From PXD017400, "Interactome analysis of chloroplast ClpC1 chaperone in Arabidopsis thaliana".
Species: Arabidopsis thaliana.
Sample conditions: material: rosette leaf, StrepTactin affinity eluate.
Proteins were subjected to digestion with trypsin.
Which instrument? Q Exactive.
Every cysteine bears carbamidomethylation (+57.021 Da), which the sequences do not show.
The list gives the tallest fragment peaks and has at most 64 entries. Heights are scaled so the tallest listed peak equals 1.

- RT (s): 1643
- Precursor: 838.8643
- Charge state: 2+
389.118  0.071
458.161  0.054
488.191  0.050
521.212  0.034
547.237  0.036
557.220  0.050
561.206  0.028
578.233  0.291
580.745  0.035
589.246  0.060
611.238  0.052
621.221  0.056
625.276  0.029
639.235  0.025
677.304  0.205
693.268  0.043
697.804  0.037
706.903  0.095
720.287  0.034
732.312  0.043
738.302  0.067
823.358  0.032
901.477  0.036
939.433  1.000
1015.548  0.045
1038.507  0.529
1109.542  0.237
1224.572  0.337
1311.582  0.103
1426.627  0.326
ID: YSN(+0.98)SDAVVYVGCGER 98%
Calculated mass: 1675.7148 Da
Precursor mass error: -0.4 ppm
Cleavages seen: 9 of 14
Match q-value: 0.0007
Observed mass: 1675.714 Da
Residues the ladder does not order: Y1-S2, V8-Y9, C12-R15
Fragment ions: 521.212 -> y4, 561.206 -> y5-NH3, 578.233 -> y5, 621.221 -> b6-H2O, 639.235 -> b6, 677.304 -> y6, 720.287 -> b7-H2O, 738.302 -> b7, 939.433 -> y8, 1038.507 -> y9, 1109.542 -> y10, 1224.572 -> y11, 1311.582 -> y12, 1426.627 -> y13